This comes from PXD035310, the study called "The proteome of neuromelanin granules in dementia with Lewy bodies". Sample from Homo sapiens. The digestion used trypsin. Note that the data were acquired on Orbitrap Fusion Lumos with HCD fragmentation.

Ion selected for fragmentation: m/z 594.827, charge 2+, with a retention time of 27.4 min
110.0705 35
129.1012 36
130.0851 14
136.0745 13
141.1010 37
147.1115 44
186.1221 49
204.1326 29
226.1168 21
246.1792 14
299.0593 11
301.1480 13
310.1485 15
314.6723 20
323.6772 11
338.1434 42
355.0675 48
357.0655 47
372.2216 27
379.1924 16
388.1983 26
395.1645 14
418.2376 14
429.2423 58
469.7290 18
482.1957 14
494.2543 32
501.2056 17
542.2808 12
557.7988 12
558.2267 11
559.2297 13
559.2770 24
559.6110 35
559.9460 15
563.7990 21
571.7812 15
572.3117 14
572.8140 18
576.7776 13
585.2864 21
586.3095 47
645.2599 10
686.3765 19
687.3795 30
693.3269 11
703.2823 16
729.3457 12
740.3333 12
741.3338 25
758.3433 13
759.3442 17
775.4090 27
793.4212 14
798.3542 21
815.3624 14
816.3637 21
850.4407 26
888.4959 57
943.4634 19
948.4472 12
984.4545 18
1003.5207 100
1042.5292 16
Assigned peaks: 129.1012 is y1-18; 130.0851 is y1-17; 147.1115 is y1; 246.1792 is y2; 301.1480 is b2; 586.3095 is parent-17^2+; 775.4090 is y7; 888.4959 is y8; 943.4634 is b8; 1003.5207 is y9; 1042.5292 is b9
Top candidate: K(+57.02)DIEEASLVK (confidence 60%); or (+57.02)-KDIEEASLVK (confidence 30%)